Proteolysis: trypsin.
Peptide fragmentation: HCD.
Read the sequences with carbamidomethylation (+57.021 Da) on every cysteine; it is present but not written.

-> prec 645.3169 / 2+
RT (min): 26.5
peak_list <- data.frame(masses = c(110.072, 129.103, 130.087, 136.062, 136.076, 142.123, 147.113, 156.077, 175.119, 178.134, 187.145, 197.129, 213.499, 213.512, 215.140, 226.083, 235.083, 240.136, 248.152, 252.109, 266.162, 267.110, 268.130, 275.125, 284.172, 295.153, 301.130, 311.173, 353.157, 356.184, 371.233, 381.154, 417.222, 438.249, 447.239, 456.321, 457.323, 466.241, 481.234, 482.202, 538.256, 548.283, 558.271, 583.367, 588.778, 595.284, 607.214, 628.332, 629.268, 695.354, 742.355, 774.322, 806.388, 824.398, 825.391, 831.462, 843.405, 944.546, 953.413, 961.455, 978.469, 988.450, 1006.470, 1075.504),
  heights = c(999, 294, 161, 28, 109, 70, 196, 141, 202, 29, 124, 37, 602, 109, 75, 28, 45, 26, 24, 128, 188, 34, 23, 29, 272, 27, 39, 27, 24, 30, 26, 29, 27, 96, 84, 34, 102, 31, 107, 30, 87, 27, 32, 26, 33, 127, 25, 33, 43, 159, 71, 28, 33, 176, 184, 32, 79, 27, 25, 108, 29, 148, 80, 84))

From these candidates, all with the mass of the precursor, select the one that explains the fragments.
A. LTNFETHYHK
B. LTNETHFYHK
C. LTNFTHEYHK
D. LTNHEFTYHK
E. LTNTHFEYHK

D, i.e. LTNHEFTYHK.

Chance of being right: 99%
Assignments:
y1: 147.113
y2: 284.172
y3: 447.239
y4: 548.283
y5: 695.354
y6: 824.398
y7: 961.455
y7++: 481.234
y8: 1075.504
y8++: 538.256
y9++: 588.778
b2: 215.140
b4: 466.241
b5: 595.284
b6: 742.355
b7: 843.405
b8: 1006.470
y1-H2O: 129.103
y1-NH3: 130.087
y2-H2O: 266.162
y6-H2O: 806.388
b2-H2O: 197.129
b3-H2O: 311.173
b7-H2O: 825.391
b8-H2O: 988.450
a2: 187.145
a4: 438.249
a8: 978.469
internal NH: 252.109
internal HE: 267.110
internal YH: 301.130
internal TNH: 353.157
internal NHE: 381.154
internal TNHE: 482.202
immonium H: 110.072
immonium Y: 136.076